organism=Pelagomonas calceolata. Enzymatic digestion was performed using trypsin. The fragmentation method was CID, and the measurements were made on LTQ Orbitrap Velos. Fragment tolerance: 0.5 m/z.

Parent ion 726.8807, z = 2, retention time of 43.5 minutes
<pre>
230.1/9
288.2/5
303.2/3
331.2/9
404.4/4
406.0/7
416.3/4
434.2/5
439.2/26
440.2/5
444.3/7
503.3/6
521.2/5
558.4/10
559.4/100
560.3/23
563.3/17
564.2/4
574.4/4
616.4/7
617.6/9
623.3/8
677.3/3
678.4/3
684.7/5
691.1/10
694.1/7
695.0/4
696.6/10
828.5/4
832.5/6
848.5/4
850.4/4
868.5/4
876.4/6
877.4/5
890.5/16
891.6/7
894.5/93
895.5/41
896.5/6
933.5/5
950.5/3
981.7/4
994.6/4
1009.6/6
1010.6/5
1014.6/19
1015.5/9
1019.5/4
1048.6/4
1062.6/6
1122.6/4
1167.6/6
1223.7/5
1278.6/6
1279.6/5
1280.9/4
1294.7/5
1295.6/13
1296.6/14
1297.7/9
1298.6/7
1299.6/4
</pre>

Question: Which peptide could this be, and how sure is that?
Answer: [TMT6plex]-TIDPTAADTYR
Certainty: 99%
Other possibilities: -

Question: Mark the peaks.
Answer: a1 303.2, b1 331.2, a2 416.3, y3 439.2, y3 isotope 440.2, b2 444.3, b3 559.4, b3 isotope 560.3, b6 828.5, y8-H2O 876.4, y8 894.5, y8 isotope 895.5, y9 1009.6, b8 1014.6, b8 isotope 1015.5, y10 1122.6, b10 1278.6, b10 isotope 1279.6

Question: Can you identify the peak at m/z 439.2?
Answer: The annotation at m/z 439.2 is y3, which stands for the last 3 residues (TYR), charge 1+.